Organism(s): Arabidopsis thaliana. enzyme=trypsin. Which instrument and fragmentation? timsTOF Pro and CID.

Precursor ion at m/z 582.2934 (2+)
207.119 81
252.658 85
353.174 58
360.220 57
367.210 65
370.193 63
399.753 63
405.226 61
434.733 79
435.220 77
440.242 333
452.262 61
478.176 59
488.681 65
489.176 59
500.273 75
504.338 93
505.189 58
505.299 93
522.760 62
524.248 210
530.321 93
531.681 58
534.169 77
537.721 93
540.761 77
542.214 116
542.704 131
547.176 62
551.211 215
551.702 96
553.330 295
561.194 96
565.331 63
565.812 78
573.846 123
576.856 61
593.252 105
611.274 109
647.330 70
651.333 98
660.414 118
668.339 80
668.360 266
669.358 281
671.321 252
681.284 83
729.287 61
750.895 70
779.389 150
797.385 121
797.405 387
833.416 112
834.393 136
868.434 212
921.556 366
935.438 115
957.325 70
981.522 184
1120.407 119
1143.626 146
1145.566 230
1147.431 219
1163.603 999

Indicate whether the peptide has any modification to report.
Yes, the peptide bears cyclisation to pyroglutamate on the N-terminus.

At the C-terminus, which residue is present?
R = arginine.

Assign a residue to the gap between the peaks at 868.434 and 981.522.
Subtraction gives 113.088, which matches the residue mass of leucine or isoleucine (L/I) (113.084).

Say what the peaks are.
| m/z | ion |
|---|---|
| 440.242 | y(3) +HQR |
| 553.330 | y(4) +L |
| 668.360 | y(5) +D |
| 797.385 | y(6) +E |
| 868.434 | y(7) +A |
| 981.522 | y(8) +L |
| 611.274 | b(6) |
| 651.333 | y(5)-NH3 |
| 779.389 | y(6)-H2O |
| 593.252 | b(6)-H2O |

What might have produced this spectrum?
[-17.0265]-QALAEDLHQR (prob. 99%)

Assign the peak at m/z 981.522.
What appears at m/z 981.522 is y(8), namely the last 8 residues (LAEDLHQR), charge 1+.

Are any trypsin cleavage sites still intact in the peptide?
Missed cleavages: none.

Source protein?
AT3g19120/MVI11_3 (At3g19120, Q9LJL8), residues 433 to 442; the same sequence is also encoded elsewhere (other genes: 2).